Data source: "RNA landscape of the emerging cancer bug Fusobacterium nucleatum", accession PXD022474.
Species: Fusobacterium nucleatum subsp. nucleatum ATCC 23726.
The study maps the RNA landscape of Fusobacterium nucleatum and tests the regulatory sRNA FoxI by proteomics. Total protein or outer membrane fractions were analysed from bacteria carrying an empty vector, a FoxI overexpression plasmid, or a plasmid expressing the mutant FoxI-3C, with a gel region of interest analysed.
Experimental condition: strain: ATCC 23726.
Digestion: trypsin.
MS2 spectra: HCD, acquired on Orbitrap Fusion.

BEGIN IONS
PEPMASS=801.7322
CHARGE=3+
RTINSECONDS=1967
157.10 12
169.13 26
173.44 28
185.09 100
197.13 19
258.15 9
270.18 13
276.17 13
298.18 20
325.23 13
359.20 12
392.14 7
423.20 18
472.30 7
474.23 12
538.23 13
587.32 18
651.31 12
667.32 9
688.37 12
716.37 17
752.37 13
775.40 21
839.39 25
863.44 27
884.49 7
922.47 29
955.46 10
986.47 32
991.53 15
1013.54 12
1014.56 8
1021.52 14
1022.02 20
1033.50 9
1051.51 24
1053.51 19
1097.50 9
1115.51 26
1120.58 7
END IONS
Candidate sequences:
1. [Delta:H(2)C(2)]-TGLPVKFDEFKEFSTLDM[Oxidation]EK | good
PTMs: an acetaldehyde adduct on the N-terminus and oxidation on M18 | Mass error: +1.3 ppm | Matched intensity: 78% | Backbone bonds with an ion: 12 of 19 | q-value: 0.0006 | Organism: Fusobacterium nucleatum | Observed mass: 2402.175 Da
Peak assignments: [(423.20, "y3"), (538.23, "y4"), (651.31, "y5"), (752.37, "y6"), (839.39, "y7"), (986.47, "y8"), (1115.51, "y9"), (955.46, "y15 2+"), (1053.51, "y17 2+"), (185.09, "b2"), (298.18, "b3"), (884.49, "b8"), (1013.54, "b9"), (258.15, "y2-H2O"), (359.20, "y3-CH4SO"), (474.23, "y4-CH4SO"), (775.40, "y7-CH4SO"), (922.47, "y8-CH4SO"), (1051.51, "y9-CH4SO"), (1097.50, "y9-H2O"), (1021.52, "y17-CH4SO 2+"), (157.10, "a2"), (270.18, "a3"), (169.13, "internal PV-CO"), (197.13, "internal PV"), (325.23, "internal PVK"), (472.30, "internal PVKF"), (716.37, "internal PVKFDE"), (1022.02, "y17-CH4SO 2+ isotope")]